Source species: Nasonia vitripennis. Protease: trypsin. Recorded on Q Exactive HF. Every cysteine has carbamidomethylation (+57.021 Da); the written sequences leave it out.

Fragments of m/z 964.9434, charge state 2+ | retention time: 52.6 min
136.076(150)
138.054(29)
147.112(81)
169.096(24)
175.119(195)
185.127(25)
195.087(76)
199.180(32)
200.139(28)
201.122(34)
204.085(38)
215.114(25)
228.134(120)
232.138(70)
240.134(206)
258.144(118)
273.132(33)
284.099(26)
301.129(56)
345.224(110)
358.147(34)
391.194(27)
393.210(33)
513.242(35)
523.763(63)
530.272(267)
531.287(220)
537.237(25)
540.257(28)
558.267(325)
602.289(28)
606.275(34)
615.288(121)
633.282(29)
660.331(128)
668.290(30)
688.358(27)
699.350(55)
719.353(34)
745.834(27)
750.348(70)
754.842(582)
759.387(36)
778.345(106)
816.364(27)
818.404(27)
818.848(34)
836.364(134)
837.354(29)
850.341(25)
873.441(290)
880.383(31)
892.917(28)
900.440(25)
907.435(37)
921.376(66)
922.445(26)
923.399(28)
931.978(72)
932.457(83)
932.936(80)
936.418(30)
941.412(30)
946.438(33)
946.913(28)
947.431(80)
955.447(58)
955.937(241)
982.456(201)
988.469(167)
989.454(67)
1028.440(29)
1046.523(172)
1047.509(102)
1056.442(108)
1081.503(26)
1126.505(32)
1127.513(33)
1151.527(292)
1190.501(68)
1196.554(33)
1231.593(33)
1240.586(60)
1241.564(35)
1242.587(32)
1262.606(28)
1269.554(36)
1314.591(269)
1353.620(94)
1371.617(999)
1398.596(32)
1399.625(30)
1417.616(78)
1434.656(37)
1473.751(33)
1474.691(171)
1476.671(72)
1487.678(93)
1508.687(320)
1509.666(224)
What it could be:
1. GSLYHGYYDNVEGEIGR - 99%
Mods: none; Theoretical neutral mass: 1927.8701 Da; Share of listed intensity explained: 63%; Precursor neutral mass: 1927.872 Da
Peak assignments: 136.076 [Imm-Y], 175.119 [y1], 195.087 [HG internal], 201.122 [SL internal], 215.114 [y2-NH3], 232.138 [y2], 240.134 [b3-H2O], 258.144 [b3], 273.132 [YH-CO internal], 301.129 [YH internal], 345.224 [y3], 530.272 [a5], 531.287 [y5], 540.257 [b5-H2O], 558.267 [b5], 615.288 [b6], 660.331 [y6], 745.834 [y13-H2O++], 754.842 [y13++], 778.345 [b7], 836.364 [y14++], 873.441 [y8], 892.917 [y15++], 923.399 [b8-H2O], 941.412 [b8], 955.937 [precursor-H2O++], 988.469 [y9], 1028.440 [a9], 1056.442 [b9], 1151.527 [y10], 1241.564 [a11], 1269.554 [b11], 1314.591 [y11], 1371.617 [y12], 1398.596 [b12], 1508.687 [y13]